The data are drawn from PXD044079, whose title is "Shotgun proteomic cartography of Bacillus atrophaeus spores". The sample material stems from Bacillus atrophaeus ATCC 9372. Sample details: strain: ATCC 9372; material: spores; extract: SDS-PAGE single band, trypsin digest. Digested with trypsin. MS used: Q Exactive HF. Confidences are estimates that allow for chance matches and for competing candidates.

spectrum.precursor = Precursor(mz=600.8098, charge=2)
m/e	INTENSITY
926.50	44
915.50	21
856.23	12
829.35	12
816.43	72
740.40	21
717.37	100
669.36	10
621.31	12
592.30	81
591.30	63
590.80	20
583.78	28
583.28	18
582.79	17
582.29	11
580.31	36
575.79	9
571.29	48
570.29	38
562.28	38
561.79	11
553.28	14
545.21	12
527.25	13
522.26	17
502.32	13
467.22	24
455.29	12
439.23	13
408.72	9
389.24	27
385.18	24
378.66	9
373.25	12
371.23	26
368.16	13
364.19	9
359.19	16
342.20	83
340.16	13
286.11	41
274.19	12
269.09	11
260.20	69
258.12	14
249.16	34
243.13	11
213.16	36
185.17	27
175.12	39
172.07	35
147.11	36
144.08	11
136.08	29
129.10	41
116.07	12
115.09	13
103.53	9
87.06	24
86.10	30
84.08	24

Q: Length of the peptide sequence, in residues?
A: Residue count: 10.

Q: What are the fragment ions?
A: 175.12 -> y1 +R; 467.22 -> y3 +YE; 580.31 -> y4 +L; 717.37 -> y5 +H; 359.19 -> y5 2+; 816.43 -> y6 +V; 408.72 -> y6 2+; 915.50 -> y7 +V; 172.07 -> b2 +NG; 286.11 -> b3 +N; 385.18 -> b4 +V; 621.31 -> b6 +VH; 269.09 -> b3-NH3; 368.16 -> b4-NH3; 87.06 -> a1; 144.08 -> a2; 258.12 -> a3; 592.30 -> precursor-NH3 2+; 86.10 -> imm L/I; 136.08 -> imm Y

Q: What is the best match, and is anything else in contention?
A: {"NGNVVHLYER": "99%"}